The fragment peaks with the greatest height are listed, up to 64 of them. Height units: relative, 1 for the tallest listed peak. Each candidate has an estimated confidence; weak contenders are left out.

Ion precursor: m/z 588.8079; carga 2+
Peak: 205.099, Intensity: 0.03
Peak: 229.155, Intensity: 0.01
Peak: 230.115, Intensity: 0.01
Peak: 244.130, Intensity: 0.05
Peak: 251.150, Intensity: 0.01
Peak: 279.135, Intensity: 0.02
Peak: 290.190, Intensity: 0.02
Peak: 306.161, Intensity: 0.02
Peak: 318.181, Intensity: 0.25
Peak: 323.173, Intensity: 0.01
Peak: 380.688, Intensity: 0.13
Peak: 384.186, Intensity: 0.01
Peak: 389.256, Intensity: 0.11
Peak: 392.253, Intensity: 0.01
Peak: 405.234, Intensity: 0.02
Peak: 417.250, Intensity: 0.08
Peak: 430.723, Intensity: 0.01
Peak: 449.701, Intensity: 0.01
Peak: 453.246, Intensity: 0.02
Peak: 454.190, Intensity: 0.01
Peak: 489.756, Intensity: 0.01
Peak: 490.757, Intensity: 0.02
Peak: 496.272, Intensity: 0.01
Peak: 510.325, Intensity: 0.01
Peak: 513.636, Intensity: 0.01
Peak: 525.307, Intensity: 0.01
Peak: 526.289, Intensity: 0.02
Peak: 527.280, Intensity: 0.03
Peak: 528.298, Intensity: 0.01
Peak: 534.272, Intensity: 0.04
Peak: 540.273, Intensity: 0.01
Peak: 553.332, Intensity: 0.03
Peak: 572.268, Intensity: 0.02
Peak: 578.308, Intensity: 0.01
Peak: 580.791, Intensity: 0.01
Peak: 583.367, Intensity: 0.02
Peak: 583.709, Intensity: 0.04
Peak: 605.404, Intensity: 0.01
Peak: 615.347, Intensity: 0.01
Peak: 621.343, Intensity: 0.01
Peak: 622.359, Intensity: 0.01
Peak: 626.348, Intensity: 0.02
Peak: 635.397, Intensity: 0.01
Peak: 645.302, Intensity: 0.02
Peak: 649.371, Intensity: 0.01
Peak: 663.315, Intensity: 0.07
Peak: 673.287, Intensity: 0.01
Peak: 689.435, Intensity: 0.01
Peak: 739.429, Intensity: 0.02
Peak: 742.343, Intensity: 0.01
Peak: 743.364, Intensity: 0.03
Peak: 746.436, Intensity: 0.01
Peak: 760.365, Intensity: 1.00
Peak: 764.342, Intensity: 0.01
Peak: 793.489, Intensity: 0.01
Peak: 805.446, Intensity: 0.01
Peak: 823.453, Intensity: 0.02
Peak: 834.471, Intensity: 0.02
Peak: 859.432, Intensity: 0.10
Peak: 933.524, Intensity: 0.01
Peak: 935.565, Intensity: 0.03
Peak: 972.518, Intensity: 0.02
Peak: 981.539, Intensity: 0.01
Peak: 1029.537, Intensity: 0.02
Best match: FGLVPEEVMR
Estimated confidence: confident, 99%
Modifications: none; Chemical formula: C53H85N13O15S; Calculated mass: 1175.6009 Da; Precursor mass error: +0.3 ppm; Matched intensity: 71%; Cleavages seen: 8 of 9; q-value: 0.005; Observed mass: 1175.601 Da; Order taken from the database: M9-R10
Ions assigned: 205.099 b2, 290.190 a3, 306.161 y2, 318.181 b3, 380.688 y6++, 389.256 a4, 405.234 y3, 417.250 b4, 534.272 y4, 645.302 y5-H2O, 663.315 y5, 760.365 y6, 859.432 y7, 972.518 y8, 1029.537 y9

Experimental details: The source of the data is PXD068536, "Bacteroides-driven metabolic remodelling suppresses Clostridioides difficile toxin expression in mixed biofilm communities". organism=Phocaeicola dorei CL02T00C15. Experimental condition: strain: CL02T00C15; medium: SAB+ broth. For digestion, trypsin was used. The data come from timsTOF Pro.